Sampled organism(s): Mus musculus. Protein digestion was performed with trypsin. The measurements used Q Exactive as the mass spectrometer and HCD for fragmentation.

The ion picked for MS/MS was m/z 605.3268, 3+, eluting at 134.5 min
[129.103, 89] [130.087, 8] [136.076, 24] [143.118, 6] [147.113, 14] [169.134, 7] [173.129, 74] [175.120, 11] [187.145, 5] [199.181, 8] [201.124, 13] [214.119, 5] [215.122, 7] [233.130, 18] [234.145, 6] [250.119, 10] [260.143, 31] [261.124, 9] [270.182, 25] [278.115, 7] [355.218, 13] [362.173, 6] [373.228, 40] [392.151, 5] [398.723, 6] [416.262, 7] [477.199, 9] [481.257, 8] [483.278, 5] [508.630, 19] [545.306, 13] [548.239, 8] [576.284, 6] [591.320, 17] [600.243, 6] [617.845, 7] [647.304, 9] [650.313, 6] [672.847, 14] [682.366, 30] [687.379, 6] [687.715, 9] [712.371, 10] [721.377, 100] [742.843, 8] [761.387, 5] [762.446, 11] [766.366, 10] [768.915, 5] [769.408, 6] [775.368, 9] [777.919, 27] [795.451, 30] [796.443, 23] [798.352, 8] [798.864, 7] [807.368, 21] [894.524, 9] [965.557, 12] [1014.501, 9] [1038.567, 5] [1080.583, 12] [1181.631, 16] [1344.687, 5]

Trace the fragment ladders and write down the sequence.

The precursor, m/z 605.3268 with charge state 3+, has neutral mass 1812.959 Da.

Reading from the C-terminal end, the y series starts at water plus a proton (19.018):
y1 175.120: +156.102 = R
y3 416.262: +241.142 = perhaps L/I + Q (order unknown)
y4 545.306: +129.044 = E
y5 682.366: +137.060 = H
y6 795.451: +113.085 = L/I
y7 894.524: +99.073 = V
y8 965.557: +71.033 = A
y9 1080.583: +115.026 = D
y10 1181.631: +101.048 = T
y11 1344.687: +163.056 = Y
The last y ion falls 469.28 short of MH+, which corresponds to a stretch that the mass alone does not identify

In the b series, reading runs from the N-terminus and begins at a proton (1.007):
b2 260.143: +259.136 = perhaps K + M (order unknown)
b3 373.228: +113.085 = L/I

From b 373.228, y 1344.687 and the neutral mass: 97.06 = P

From these steps alone: [259.136]LPYTDAVLHE[241.142]R. Read L as L or I.

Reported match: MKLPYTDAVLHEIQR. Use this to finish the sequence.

The gap of 259.136 is MK, calculated 259.135.
The gap of 241.142 is IQ, calculated 241.143.
Its calculated mass is 1812.956 Da, and the precursor gives 1812.959.

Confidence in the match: 99%
Fragment ions: {"136.076": "imm. Y", "175.120": "y1", "233.130": "int. PY-CO", "260.143": "b2", "261.124": "int. PY", "355.218": "b3-H2O", "362.173": "int. PYT", "373.228": "b3", "416.262": "y3", "477.199": "int. PYTD", "481.257": "y12+++", "483.278": "y8++", "545.306": "y4", "548.239": "int. PYTDA", "591.320": "y10++", "647.304": "int. PYTDAV", "672.847": "y11++", "682.366": "y5", "712.371": "y12-H2O++", "721.377": "y12++", "768.915": "y13-H2O++", "769.408": "y13-NH3++", "777.919": "y13++", "795.451": "y6", "894.524": "y7", "965.557": "y8", "1080.583": "y9", "1181.631": "y10", "1344.687": "y11"}